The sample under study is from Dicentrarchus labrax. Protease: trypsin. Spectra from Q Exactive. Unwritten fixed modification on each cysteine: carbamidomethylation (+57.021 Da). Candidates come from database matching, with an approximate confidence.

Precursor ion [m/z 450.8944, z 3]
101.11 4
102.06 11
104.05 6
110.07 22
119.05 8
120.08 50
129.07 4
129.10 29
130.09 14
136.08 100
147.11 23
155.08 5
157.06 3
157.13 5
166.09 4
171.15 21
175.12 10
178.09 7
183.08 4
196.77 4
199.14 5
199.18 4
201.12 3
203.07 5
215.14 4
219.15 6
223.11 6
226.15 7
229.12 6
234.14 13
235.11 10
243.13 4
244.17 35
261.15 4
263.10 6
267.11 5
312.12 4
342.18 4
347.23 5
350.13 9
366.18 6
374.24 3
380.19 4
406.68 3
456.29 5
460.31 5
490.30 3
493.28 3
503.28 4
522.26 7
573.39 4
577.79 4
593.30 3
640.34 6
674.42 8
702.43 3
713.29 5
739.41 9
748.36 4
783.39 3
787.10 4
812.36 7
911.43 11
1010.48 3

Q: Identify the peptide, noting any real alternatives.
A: YSDFVVHEINK
Estimated confidence: very strong

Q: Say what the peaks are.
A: imm K = 101.11 | imm E = 102.06 | imm H = 110.07 | imm F = 120.08 | y1-H2O = 129.10 | y1-NH3 = 130.09 | imm Y = 136.08 | y1 = 147.11 | int. VV-CO = 171.15 | int. VV = 199.14 | int. SD = 203.07 | int. EI-CO = 215.14 | a2 = 223.11 | int. DF-CO = 235.11 | int. EI = 243.13 | y2 = 261.15 | int. DF = 263.10 | int. HE = 267.11 | int. SDF = 350.13 | int. VHE = 366.18 | y3 = 374.24 | int. HEI = 380.19 | y8^2+ = 493.28 | y4 = 503.28 | y5 = 640.34 | y6 = 739.41

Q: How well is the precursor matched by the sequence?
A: That is an error of -0.1 ppm, since the calculated m/z is 450.8945.

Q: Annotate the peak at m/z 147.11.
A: The peak at m/z 147.11 is assigned to y1, which represents the last residue (K), charge 1+.

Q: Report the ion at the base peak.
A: Identity of m/z 136.08: imm Y - the immonium ion of tyrosine.

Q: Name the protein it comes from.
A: Pseudouridylate synthase 7 homolog (pus7, A0A8P4FY97), residues 97 to 107.